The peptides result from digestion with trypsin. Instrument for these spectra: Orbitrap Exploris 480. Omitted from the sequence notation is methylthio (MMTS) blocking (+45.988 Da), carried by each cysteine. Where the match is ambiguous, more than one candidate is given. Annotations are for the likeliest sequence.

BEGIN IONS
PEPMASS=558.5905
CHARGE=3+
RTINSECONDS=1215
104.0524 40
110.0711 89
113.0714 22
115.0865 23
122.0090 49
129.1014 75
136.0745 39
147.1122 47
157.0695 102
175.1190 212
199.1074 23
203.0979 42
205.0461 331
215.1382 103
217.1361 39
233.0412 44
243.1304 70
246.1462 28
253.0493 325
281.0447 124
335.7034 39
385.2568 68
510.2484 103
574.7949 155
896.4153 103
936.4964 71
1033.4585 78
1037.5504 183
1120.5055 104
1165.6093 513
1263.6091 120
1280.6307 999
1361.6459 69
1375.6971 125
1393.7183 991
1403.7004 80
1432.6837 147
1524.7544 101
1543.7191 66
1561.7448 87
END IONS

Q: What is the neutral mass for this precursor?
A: 1672.750 Da, i.e. (m/z − 1.00728) × 3.

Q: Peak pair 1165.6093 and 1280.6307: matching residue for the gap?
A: The gap is 115.0214, which matches aspartate (D), residue mass 115.0269.

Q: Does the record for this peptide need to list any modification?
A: No modifications to list.

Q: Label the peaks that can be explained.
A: y10 (1280.6307) | y11 (1393.7183) | y9 (1165.6093) | a2 (253.0493) | y1 (175.1190) | y8 (1037.5504) | y9-NH3^2 (574.7949) | y11-H2O (1375.6971) | b2 (281.0447) | y10-NH3 (1263.6091) | y12 (1524.7544) | H immonium (110.0711) | y7 (936.4964) | y3 (385.2568) | a1 (122.0090) | M immonium (104.0524) | y5^2 (335.7034)

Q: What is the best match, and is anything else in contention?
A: CMIDQTHEERPIR [99%]
Looks chimeric with: IEALQSHENESVYR (3+, m/z 558.94): y7 (896.4153) | y9 (1120.5055) | y11 (1361.6459) | y12 (1432.6837)